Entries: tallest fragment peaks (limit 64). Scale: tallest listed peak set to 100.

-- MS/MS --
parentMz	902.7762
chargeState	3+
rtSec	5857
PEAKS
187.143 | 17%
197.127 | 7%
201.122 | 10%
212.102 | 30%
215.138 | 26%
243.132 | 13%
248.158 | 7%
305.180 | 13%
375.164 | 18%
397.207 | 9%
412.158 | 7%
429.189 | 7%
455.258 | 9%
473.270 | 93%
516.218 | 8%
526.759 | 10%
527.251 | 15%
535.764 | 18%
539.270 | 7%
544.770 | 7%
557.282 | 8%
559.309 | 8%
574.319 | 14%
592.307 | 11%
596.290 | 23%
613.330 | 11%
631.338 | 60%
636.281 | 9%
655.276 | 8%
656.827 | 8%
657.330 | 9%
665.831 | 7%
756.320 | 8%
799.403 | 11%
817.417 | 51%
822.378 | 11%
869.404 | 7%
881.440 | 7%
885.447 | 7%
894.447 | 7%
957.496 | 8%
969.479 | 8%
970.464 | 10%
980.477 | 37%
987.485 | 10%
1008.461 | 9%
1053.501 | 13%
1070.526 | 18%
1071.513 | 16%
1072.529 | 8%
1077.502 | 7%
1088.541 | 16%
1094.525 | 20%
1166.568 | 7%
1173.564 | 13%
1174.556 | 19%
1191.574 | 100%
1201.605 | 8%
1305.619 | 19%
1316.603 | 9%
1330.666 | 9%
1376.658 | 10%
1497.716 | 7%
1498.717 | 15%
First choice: QGGWKDTTLTLEANPNYWGTPAGTK
Est. probability: 99%
Modifications: none
Chemical formula: C121H180N32O39
Calculated mass: 2705.3085 Da
Mass error: -0.7 ppm
Matched intensity: 84%
Measured neutral mass: 2705.307 Da
Peak annotations:
ion	m/z
int(TL-CO)	187.143
int(TL-H2O)	197.127
int(NP)	212.102
int(TL)	215.138
int(LE)	243.132
y2	248.158
y3	305.180
int(PNY)	375.164
b4-NH3	412.158
b4	429.189
y5-H2O	455.258
y5	473.270
b10-H2O²⁺	535.764
b5-H2O	539.270
b10²⁺	544.770
b5	557.282
y6	574.319
b11-H2O²⁺	592.307
y11²⁺	596.290
y7-H2O	613.330
y7	631.338
b6-NH3	655.276
b12-H2O²⁺	656.827
b12-H2O²⁺ M+1	657.330
b12²⁺	665.831
b7-NH3	756.320
y8-H2O	799.403
y8	817.417
b9-H2O	969.479
b9-NH3	970.464
y9	980.477
b9	987.485
b10-H2O	1070.526
b10-NH3	1071.513
y10-NH3	1077.502
b10	1088.541
y10	1094.525
y11-H2O	1173.564
y11-NH3	1174.556
y11	1191.574
b11	1201.605
y12	1305.619
b12	1330.666
y13	1376.658
b14-H2O	1497.716
b14-NH3	1498.717

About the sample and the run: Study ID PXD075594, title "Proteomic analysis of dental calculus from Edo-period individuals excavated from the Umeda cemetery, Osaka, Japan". Sample details: organism: Homo sapiens; material: dental calculus (archaeological). Digestion was done with trypsin. The instrument in this experiment was Q Exactive Plus; ions were fragmented by HCD.